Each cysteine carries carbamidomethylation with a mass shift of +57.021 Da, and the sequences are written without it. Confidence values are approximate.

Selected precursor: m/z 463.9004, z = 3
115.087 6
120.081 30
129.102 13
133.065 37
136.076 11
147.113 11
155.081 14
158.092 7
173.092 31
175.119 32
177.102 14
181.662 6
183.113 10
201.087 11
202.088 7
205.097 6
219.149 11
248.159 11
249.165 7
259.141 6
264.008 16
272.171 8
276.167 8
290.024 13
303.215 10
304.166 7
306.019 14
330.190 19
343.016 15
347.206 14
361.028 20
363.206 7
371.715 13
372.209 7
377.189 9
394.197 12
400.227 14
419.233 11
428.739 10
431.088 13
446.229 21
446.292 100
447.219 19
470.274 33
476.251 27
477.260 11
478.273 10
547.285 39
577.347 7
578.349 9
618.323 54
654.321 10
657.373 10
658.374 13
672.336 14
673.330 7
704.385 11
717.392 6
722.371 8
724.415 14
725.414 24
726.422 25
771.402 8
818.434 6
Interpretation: LNTNENPHPPTR, probability 90%
Error: -0.2 ppm
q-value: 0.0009
Protein's organism: Mycobacterium tuberculosis
Neutral mass: 1388.679 Da
Matched peaks:
115.087 6 unassigned
120.081 30 unassigned
129.102 13 unassigned
133.065 37 unassigned
136.076 11 unassigned
147.113 11 unassigned
155.081 14 unassigned
158.092 7 y(1)-NH3
173.092 31 unassigned
175.119 32 y(1)
177.102 14 unassigned
181.662 6 unassigned
183.113 10 unassigned
201.087 11 unassigned
202.088 7 unassigned
205.097 6 unassigned
219.149 11 unassigned
248.159 11 unassigned
249.165 7 unassigned
259.141 6 y(2)-NH3
264.008 16 unassigned
272.171 8 unassigned
276.167 8 y(2)
290.024 13 unassigned
303.215 10 unassigned
304.166 7 y(5)(2+)
306.019 14 unassigned
330.190 19 unassigned
343.016 15 unassigned
347.206 14 unassigned
361.028 20 unassigned
363.206 7 unassigned
371.715 13 unassigned
372.209 7 unassigned
377.189 9 unassigned
394.197 12 unassigned
400.227 14 unassigned
419.233 11 unassigned
428.739 10 unassigned
431.088 13 unassigned
446.229 21 unassigned
446.292 100 unassigned
447.219 19 unassigned
470.274 33 y(4)
476.251 27 unassigned
477.260 11 unassigned
478.273 10 unassigned
547.285 39 unassigned
577.347 7 unassigned
578.349 9 unassigned
618.323 54 unassigned
654.321 10 unassigned
657.373 10 unassigned
658.374 13 unassigned
672.336 14 unassigned
673.330 7 unassigned
704.385 11 y(6)
717.392 6 unassigned
722.371 8 unassigned
724.415 14 unassigned
725.414 24 unassigned
726.422 25 unassigned
771.402 8 unassigned
818.434 6 y(7)

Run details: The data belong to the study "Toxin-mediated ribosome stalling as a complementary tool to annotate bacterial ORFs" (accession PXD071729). Species of origin: Mycobacterium tuberculosis H37Rv. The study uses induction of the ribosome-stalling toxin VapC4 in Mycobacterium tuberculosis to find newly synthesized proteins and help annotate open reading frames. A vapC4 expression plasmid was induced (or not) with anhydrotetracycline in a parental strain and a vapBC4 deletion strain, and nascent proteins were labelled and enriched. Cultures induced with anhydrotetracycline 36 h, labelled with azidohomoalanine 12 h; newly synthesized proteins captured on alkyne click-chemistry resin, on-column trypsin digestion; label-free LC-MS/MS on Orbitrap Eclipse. Enzyme used for proteolysis: trypsin. Measured on Orbitrap Eclipse.